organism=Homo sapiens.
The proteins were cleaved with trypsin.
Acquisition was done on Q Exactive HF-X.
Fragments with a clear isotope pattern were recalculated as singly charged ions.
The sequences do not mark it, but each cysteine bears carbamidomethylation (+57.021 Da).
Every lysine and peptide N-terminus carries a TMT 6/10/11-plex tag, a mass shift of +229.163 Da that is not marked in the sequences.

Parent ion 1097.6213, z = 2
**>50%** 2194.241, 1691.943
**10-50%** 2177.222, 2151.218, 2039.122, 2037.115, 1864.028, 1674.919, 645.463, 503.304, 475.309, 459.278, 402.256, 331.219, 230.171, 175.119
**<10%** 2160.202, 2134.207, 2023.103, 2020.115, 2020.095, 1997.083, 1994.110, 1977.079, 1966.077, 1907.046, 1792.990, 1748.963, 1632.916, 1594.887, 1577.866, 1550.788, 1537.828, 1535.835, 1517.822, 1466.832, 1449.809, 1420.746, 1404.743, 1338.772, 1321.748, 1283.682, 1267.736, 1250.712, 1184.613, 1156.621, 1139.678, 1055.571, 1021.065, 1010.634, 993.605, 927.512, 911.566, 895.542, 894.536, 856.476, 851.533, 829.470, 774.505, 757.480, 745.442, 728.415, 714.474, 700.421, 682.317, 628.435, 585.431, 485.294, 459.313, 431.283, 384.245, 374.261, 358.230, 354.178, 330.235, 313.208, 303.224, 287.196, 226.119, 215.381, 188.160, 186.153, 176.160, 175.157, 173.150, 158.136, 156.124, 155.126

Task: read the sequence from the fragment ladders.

Precursor: m/z 1097.6213; charge: 2+; neutral mass: 2193.228 Da.

y series read C-terminus first; origin at water plus a proton (19.018):
y1 175.119: +156.101 = R
y3 645.463: +470.344 = tentatively K(+229.16) + L/I, order unknown
y4 774.505: +129.042 = E
y5 911.566: +137.061 = H
y6 1010.634: +99.068 = V
y7 1139.678: +129.044 = E
y8 1267.736: +128.058 = Q
y9 1338.772: +71.036 = A
y10 1466.832: +128.060 = Q
y11 1594.887: +128.055 = Q
y12 1691.943: +97.056 = P
y13 1792.990: +101.047 = T
y14 1864.028: +71.038 = A
From: last y ion; to: whole peptide (MH+); difference: 330.21 = T with the terminal +229.16

From a start of one proton (1.007), the b ions read from the N-terminal end:
b1 331.219: +330.212 = T with the terminal +229.16
b2 402.256: +71.037 = A
b3 503.304: +101.048 = T
b5 728.415: +225.111 = tentatively P + Q, order unknown
b6 856.476: +128.061 = Q
b7 927.512: +71.036 = A
b8 1055.571: +128.059 = Q
b9 1184.613: +129.042 = E
b10 1283.682: +99.069 = V
b11 1420.746: +137.064 = H
b13 1907.046: +486.300 = tentatively E + K(+229.16), order unknown
b14 2020.115: +113.069 = L/I
Between the last b ion and the whole peptide (MH+ - H2O): 156.11 = R

Joining the ladders at b 1907.046 and y 645.463: 357.27 = K(+229.16)

Assigned peptide TATPQQAQEVHEKLR, theoretical mass 2193.227 Da. These steps cannot tell L from I.

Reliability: 0.99
Labelled peaks:
y1	175.119
internal-PQ	226.119
intact tag	230.171
a1	303.224
b1	331.219
internal-PQQ	354.178
a2	374.261
b2-H2O	384.245
b2	402.256
a3	475.309
b3-H2O	485.294
b3	503.304
y3-NH3	628.435
y3	645.463
internal-PQQAQE	682.317
a5	700.421
b5	728.415
y4-NH3	757.480
y4	774.505
b6	856.476
y5-NH3	894.536
y5-NH3 iso1	895.542
y5	911.566
b7	927.512
y6-NH3	993.605
y6	1010.634
b8	1055.571
y7	1139.678
a9	1156.621
b9	1184.613
y8-NH3	1250.712
y8	1267.736
b10	1283.682
y9-NH3	1321.748
y9	1338.772
b11	1420.746
y10-NH3	1449.809
y10	1466.832
y11-NH3	1577.866
y11	1594.887
y12-NH3	1674.919
y12	1691.943
y13	1792.990
y14	1864.028
b13	1907.046
b14	2020.115
p	2194.241